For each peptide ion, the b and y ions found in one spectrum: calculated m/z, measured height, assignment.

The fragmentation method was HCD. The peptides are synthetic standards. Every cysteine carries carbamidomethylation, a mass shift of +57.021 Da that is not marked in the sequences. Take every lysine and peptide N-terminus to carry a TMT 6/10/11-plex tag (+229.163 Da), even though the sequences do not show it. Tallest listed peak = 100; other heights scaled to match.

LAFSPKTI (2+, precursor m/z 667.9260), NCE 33
343.254	100	b1
387.750	2	y5^2
414.291	76	b2
551.855	53	b6^2
561.360	50	b3
590.407	5	y3
602.379	49	b7^2
648.392	67	b4
687.460	96	y4
774.492	55	y5
921.561	43	y6
992.598	67	y7

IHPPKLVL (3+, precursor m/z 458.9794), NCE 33
132.102	2	y1
231.170	4	y2
240.660	8	b2^2
289.187	4	b3^2
343.254	33	b1
344.254	3	y3
399.786	2	y5^2
448.313	82	y6^2
480.313	100	b2
516.342	6	b5^2
516.842	4	y7^2
572.884	6	b6^2
622.418	3	b7^2
701.512	4	y4
798.565	14	y5
895.618	6	y6

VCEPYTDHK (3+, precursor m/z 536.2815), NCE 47
257.171	28	y2^2
314.684	5	y3^2
329.239	46	b1
365.208	2	y4^2
376.276	92	y1
489.269	73	b2
513.335	56	y2
618.312	100	b3
628.362	10	y3
715.365	9	b4
729.409	9	y4
878.428	3	b5
892.473	2	y5
989.525	2	y6
1094.503	3	b7